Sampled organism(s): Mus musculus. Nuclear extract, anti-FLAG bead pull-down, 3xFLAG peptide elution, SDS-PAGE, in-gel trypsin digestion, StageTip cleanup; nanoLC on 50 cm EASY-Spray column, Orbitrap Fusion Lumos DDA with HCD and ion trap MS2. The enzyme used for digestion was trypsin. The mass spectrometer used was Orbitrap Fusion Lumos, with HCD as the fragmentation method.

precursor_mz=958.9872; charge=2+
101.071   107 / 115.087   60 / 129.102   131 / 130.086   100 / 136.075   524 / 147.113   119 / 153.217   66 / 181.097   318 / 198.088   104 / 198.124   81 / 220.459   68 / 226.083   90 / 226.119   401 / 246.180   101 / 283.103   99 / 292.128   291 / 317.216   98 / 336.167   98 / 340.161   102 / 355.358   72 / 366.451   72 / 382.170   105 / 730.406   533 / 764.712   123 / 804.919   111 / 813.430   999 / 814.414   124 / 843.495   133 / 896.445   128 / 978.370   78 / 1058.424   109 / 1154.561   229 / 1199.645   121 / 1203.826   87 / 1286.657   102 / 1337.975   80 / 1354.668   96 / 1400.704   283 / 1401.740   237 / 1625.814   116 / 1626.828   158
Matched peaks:
- 101.071: immonium Q
- 129.102: y1-H2O
- 130.086: y1-NH3
- 136.075: immonium Y
- 147.113: y1
- 198.124: internal-QP-CO
- 226.119: internal-QP
- 246.180: y2
- 292.128: b2
- 317.216: y3
- 340.161: internal-PQN
- 730.406: y7
- 804.919: y15-NH3++
- 813.430: y15++
- 843.495: y8
- 1199.645: y11
First choice: YQPQNSNELIGNELAVK, probability 0.90
PTMs: none
Molecular formula: C83H133N23O29
Calculated monoisotopic mass: 1915.9640 Da
Error: -2.1 ppm
Organism: Mus musculus
Observed mass: 1915.960 Da